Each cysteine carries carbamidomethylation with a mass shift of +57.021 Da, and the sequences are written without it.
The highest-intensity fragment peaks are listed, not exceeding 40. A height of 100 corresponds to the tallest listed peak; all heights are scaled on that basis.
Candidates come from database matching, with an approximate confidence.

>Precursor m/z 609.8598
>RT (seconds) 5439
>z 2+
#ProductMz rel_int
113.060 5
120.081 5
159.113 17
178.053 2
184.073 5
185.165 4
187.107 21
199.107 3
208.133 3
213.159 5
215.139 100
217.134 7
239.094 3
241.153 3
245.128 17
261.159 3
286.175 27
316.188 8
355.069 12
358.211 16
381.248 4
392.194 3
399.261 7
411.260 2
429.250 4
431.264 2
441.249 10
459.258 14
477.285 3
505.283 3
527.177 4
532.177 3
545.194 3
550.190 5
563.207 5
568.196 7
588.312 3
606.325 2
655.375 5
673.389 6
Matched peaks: 215.139: y2 +PV, 316.188: y3 +T, 673.389: y6 +PFL, 187.107: b2 +SV, 286.175: b3 +V, 399.261: b4 +L, 411.260: y4-H2O, 655.375: y6-H2O, 381.248: b4-H2O, 159.113: a2, 185.165: int VL-CO, 199.107: int TP, 213.159: int VL, 217.134: int FP-CO, 245.128: int FP, 261.159: int LF, 358.211: int LFP, 392.194: int FPF, 459.258: int PFLT, 505.283: int LFPF, 120.081: immonium F
Possible peptides:
- SVVLFPFLTPV (99%)
Elemental formula: C62H95N11O14 | Monoisotopic mass: 1217.7060 Da | Share of listed intensity explained: 77% | Backbone bonds with an ion: 6 of 10 | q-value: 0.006

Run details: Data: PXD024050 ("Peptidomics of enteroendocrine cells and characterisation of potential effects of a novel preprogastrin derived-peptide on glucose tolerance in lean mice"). The sample comes from Mus musculus. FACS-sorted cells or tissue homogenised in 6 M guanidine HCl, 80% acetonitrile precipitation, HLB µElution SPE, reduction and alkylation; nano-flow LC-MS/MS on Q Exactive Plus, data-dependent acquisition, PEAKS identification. Note that the peptides were measured with no protease digestion.